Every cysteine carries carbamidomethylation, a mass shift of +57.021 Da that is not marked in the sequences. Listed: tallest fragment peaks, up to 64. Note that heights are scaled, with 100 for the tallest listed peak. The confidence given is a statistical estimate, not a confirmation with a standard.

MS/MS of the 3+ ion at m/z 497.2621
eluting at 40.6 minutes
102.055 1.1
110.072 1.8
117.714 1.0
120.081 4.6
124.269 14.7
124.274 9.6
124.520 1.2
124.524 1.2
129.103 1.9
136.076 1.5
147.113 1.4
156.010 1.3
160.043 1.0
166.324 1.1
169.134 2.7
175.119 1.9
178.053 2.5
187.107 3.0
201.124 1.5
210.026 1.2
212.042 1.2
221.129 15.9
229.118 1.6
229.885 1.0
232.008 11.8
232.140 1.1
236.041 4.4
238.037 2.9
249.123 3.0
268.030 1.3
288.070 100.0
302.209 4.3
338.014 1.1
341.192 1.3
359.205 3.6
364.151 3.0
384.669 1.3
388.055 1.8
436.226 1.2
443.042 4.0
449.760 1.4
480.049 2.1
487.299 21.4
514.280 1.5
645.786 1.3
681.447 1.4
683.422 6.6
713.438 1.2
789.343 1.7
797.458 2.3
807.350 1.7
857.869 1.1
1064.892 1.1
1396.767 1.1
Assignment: TFDVETNPVPSRK - 0.99
Modifications: none
Theoretical neutral mass: 1488.7573 Da
Error: +4.8 ppm
Matched intensity: 26%
Cleavages seen: 8 of 12
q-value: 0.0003
Protein match: Zinc finger protein 12 (ZNF12, P17014)
Species: Homo sapiens
Order taken from the database: T1-F2, P8-V9, P10-R12
Explained peaks:
102.055 1.1 (E immonium)
110.072 1.8 (?)
117.714 1.0 (?)
120.081 4.6 (F immonium)
124.269 14.7 (?)
124.274 9.6 (?)
124.520 1.2 (?)
124.524 1.2 (?)
129.103 1.9 (y1-18)
136.076 1.5 (?)
147.113 1.4 (y1)
156.010 1.3 (?)
160.043 1.0 (?)
166.324 1.1 (?)
169.134 2.7 (?)
175.119 1.9 (?)
178.053 2.5 (?)
187.107 3.0 (?)
201.124 1.5 (?)
210.026 1.2 (?)
212.042 1.2 (?)
221.129 15.9 (a2)
229.118 1.6 (?)
229.885 1.0 (?)
232.008 11.8 (?)
232.140 1.1 (?)
236.041 4.4 (?)
238.037 2.9 (?)
249.123 3.0 (b2)
268.030 1.3 (?)
288.070 100.0 (?)
302.209 4.3 (?)
338.014 1.1 (?)
341.192 1.3 (int(PSR))
359.205 3.6 (?)
364.151 3.0 (b3)
384.669 1.3 (?)
388.055 1.8 (?)
436.226 1.2 (?)
443.042 4.0 (?)
449.760 1.4 (y8(2+))
480.049 2.1 (?)
487.299 21.4 (y4)
514.280 1.5 (y9(2+))
645.786 1.3 (?)
681.447 1.4 (?)
683.422 6.6 (y6)
713.438 1.2 (?)
789.343 1.7 (b7-18)
797.458 2.3 (y7)
807.350 1.7 (b7)
857.869 1.1 (?)
1064.892 1.1 (?)
1396.767 1.1 (?)

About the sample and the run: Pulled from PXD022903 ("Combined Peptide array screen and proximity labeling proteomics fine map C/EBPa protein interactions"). The sample is from Homo sapiens. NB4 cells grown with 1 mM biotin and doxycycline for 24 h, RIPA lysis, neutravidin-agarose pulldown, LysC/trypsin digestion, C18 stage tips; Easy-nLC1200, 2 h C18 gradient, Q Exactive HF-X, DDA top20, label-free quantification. Recorded for this sample: strain: NB4; material: cells; extract: neutravidin pulldown of biotinylated proteins; method: BioID, label-free DDA, Q Exactive HF-X. Digestion was done with trypsin. Frag. method: HCD.